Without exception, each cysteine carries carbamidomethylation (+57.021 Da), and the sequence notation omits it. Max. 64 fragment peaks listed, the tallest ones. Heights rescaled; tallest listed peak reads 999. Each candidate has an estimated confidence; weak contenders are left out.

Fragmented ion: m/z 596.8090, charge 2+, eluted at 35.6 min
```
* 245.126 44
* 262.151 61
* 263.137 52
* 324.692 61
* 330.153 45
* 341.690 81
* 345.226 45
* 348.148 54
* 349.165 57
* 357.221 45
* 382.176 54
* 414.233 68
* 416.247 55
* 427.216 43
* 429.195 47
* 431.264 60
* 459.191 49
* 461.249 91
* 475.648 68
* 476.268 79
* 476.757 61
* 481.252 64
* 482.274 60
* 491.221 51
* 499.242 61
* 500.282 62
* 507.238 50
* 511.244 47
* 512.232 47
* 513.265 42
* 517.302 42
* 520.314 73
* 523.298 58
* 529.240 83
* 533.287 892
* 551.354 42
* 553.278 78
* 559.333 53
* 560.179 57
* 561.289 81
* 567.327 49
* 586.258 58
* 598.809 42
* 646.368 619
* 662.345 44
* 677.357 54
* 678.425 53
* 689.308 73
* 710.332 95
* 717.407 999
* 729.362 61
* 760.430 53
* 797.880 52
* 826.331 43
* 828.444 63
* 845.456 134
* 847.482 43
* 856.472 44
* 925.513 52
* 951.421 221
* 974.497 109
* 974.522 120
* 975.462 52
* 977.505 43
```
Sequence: AFEQALGMVAR
Confidence: very strong, 99%
Alternatives: n/a
Elemental formula: C52H85N15O15S; Calculated monoisotopic mass: 1191.6070 Da; Explained intensity: 50%; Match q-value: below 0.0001; Order not fixed by the main ion series: V9-R11
Peak assignments: y3+ at 345.226, b4-NH3+ at 459.191, y4+ at 476.268, b5-H2O+ at 529.240, y5+ at 533.287, y10++ at 561.289, y6+ at 646.368, y7+ at 717.407, y8-NH3+ at 828.444, y8+ at 845.456, y9+ at 974.497

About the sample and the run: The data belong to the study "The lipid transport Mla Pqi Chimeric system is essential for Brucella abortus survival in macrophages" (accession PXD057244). Origin (species): Brucella abortus. Cells lysed with DDM buffer and sonicated; avidin blocking; MpcA-StrepTag affinity purification on MagStrep XT beads; FASP tryptic digestion; LC-MS/MS on a timsTOF Pro. Sample details: material: cell lysate; extract: Strep-tag affinity pull-down of MpcA (MagStrep XT beads). The peptides come from proteins digested with trypsin. Measurements were performed with timsTOF Pro as the instrument.